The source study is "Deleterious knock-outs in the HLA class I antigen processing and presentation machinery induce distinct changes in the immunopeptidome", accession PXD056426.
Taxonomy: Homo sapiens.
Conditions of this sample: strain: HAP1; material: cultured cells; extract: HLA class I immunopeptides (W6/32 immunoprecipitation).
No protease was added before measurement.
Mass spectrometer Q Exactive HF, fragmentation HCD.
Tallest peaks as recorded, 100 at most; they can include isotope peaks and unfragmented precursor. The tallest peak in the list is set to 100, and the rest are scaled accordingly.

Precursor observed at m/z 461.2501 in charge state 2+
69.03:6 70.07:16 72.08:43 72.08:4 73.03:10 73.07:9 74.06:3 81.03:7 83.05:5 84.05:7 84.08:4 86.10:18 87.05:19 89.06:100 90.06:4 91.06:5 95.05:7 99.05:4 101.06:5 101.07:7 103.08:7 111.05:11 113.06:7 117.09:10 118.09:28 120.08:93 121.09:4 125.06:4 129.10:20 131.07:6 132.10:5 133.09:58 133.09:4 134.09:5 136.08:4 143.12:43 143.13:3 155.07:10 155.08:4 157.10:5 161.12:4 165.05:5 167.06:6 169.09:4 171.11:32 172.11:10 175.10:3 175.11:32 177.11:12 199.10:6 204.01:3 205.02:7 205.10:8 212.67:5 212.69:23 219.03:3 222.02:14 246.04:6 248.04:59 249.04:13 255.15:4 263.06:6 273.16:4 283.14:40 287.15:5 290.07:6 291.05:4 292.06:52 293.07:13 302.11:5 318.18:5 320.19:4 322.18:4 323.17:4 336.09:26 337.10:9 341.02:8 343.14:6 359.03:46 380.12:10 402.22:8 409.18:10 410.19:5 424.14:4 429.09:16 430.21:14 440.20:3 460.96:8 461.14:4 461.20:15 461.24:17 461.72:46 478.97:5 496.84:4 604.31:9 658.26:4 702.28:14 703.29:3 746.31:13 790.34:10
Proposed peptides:
* AVFPGQFGV [98%]
Modified residues: none
Molecular formula: C45H64N10O11
Monoisotopic mass: 920.4756 Da
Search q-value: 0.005
From protein: Phospholipid-transporting ATPase ABCA3 (ABCA3, Q99758)
Order not shown by the fragments: A1-V2, P4-Q6
Peak labels: 70.07: imm P, 72.08: imm V, 84.05: imm Q-NH3, 101.07: imm Q, 118.09: y1, 120.08: imm F, 121.09: imm F 13C, 143.12: a2, 157.10: y2-H2O, 171.11: b2, 175.11: y2, 283.14: internal PGQ, 318.18: b3, 322.18: y3, 430.21: internal FPGQ, 604.31: y6